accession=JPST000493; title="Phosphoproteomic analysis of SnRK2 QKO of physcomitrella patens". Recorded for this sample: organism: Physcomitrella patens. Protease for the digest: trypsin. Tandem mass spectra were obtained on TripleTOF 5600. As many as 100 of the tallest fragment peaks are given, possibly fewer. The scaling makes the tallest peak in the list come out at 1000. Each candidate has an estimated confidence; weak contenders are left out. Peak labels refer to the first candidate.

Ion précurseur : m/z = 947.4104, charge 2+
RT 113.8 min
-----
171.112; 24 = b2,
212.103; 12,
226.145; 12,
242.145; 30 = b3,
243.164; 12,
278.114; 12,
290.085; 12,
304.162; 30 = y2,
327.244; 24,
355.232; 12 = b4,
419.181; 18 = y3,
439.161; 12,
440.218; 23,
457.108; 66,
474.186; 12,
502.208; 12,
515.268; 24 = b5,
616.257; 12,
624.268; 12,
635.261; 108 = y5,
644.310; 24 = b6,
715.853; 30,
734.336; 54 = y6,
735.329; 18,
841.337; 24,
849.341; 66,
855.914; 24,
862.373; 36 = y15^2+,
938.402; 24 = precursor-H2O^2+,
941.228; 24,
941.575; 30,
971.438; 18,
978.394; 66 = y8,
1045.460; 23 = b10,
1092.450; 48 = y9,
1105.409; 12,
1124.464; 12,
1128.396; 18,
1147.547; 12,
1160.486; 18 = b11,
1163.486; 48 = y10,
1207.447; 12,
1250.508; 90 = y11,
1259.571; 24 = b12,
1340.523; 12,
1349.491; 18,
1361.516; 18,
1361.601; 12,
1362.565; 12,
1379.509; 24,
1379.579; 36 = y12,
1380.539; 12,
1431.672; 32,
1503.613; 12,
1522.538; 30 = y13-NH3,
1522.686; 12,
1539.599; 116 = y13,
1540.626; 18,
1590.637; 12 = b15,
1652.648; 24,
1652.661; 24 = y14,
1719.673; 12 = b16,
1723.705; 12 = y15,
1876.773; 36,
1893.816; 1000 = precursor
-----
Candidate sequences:
1) VAALC[Carbamidomethyl]ESANEDVSEDER	very strong
Modifications: carbamidomethylation on C5 | Formula: C74H120N22O34S | Calculated mass: 1892.8058 Da | Residues the ladder does not order: V1-A2, S13-E14